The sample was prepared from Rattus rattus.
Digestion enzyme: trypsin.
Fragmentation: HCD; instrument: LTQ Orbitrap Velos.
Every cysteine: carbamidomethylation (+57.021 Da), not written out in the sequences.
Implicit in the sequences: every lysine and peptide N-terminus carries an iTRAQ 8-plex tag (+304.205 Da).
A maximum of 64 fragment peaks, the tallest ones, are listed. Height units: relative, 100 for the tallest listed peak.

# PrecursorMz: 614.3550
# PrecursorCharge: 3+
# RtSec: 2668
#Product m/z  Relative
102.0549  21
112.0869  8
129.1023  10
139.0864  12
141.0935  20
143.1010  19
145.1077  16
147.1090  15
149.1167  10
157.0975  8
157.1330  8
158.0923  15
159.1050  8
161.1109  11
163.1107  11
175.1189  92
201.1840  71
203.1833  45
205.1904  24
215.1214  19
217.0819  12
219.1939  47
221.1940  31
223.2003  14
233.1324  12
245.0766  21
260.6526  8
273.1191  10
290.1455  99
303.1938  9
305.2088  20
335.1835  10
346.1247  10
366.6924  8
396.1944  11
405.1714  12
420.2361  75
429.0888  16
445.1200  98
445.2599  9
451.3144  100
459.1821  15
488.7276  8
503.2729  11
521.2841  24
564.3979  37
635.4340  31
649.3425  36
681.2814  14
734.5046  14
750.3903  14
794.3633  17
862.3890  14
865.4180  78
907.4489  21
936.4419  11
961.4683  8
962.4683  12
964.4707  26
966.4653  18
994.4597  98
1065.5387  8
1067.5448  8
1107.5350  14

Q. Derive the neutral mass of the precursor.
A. 1840.043 Da, i.e. (m/z − 1.00728) × 3.

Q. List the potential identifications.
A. DTQTDEIVALK
Conf.: 0.99

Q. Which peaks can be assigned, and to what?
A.
- y1+, 451.3144
- y2+, 564.3979
- y3+, 635.4340
- y4+, 734.5046
- b1+, 420.2361
- b2+, 521.2841
- b3+, 649.3425
- b4+, 750.3903
- b5+, 865.4180
- b6+, 994.4597
- b7+, 1107.5350
- b2-H2O+, 503.2729
- a6+, 966.4653
- internal-TDE, 346.1247
- imm(E), 102.0549
- tag ion, 305.2088

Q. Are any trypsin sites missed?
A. No missed sites.

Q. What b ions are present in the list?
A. b1, b2, b3, b4, b5, b6 and b7.